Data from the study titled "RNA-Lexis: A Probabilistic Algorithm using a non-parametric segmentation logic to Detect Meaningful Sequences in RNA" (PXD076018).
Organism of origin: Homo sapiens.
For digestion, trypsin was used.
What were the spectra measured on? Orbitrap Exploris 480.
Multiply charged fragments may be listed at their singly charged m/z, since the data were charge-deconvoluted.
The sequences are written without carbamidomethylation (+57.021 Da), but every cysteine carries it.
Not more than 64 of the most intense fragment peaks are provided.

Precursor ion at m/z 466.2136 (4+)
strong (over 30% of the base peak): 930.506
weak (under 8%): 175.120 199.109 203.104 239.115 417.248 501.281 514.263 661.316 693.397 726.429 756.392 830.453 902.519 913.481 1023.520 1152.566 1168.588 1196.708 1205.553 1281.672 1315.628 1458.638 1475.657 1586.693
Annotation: 175.120 y1 | 501.281 y4 | 726.429 y6 | 1023.520 y8 | 1152.566 y9 | 1315.628 y10 | 1475.657 y11 | 1586.693 y12-H2O
Likeliest peptide: GVTECYECHPKPTQR
Est. probability: 0.90
Error: +0.3 ppm
Share of listed intensity explained: 14%
Bonds covered: 7 of 14
Protein: SUMO-activating enzyme subunit 2 (UBA2, Q9UBT2)
Measured neutral mass: 1860.825 Da
Residues the ladder does not order: G1-E4, C8-H9, P10-K11, P12-Q14